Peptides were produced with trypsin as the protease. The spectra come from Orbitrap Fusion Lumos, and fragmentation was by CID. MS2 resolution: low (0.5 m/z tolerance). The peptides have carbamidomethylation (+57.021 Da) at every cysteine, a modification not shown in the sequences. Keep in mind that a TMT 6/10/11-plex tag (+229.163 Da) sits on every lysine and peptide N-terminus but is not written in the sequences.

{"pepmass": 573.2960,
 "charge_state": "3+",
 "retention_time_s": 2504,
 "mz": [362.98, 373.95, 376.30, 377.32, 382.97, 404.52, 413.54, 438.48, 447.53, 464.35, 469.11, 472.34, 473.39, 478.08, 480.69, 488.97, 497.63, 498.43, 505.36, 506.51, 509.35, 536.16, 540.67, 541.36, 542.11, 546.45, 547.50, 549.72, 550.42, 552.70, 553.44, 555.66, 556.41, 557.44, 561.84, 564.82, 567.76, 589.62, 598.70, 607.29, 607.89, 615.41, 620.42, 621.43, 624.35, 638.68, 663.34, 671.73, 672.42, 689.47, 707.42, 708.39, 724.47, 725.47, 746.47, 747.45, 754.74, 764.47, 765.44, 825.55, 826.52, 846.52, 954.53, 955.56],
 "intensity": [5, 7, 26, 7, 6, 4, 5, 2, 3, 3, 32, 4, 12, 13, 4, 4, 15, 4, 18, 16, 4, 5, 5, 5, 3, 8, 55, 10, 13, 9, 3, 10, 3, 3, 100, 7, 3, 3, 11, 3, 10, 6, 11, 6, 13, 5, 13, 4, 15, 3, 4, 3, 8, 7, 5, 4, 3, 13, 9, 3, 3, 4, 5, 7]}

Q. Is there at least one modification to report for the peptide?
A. Yes, the peptide has oxidation on M4.

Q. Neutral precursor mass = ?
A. The neutral mass is 1716.866 Da, from (m/z − 1.00728) × 3.

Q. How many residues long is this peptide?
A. Number of residues: 11.

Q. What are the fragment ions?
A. y1 +K (376.30), y2 +E (505.36), y3 +D (620.42), y4 +S (707.42), y5 +G (764.47), b2 +AY (464.35), b4 +LM(ox) (724.47), b5 +T (825.55), b6 +E (954.53), b6^2+ (478.08), b8^2+ +GS (549.72), b6-H2O^2+ (469.11), y1 iso1 (377.32)

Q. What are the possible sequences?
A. AYLM(ox)TEGSDEK - very high

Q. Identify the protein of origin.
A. Mitofusin-1 (MFN1, Q8IWA4), residues 123 to 133.

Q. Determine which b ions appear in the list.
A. b2, b4, b5, b6 and b8.

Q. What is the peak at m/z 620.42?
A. You are looking at y3 at m/z 620.42, which corresponds to the last 3 residues (DEK), charge 1+.